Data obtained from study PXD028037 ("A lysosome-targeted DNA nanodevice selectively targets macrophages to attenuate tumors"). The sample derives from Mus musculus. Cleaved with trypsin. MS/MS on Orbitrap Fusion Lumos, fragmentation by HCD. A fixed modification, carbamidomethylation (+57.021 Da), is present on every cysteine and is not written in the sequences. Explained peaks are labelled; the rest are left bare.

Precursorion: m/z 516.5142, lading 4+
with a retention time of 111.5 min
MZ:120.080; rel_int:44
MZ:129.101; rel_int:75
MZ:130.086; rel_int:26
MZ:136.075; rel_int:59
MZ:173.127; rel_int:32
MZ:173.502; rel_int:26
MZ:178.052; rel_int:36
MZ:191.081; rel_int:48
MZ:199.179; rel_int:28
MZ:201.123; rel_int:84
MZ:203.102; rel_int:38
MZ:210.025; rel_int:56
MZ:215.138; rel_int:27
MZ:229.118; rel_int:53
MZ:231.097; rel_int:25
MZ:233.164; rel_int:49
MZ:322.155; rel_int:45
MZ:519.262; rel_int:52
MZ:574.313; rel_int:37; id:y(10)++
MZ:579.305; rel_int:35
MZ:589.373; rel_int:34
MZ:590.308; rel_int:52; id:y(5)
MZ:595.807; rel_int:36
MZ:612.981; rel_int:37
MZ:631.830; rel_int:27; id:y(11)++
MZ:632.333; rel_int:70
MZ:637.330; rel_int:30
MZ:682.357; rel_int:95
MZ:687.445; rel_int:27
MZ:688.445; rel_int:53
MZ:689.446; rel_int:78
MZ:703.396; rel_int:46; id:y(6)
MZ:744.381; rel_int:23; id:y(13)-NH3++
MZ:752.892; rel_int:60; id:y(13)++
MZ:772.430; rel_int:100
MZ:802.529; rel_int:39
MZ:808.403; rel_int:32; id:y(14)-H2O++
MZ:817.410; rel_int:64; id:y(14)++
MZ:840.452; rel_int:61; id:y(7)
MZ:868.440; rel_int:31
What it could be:
#1 AGVTTEEIDHAVHLACIAR (highly likely)
Modifications: only the fixed ones; Molecular formula: C87H143N27O29S; Calculated mass: 2062.0266 Da; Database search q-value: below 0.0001; From protein: Methionine aminopeptidase 1 (Metap1, Q8BP48); Protein positions: 159-177; Organism: Mus musculus; Neutral mass: 2062.028 Da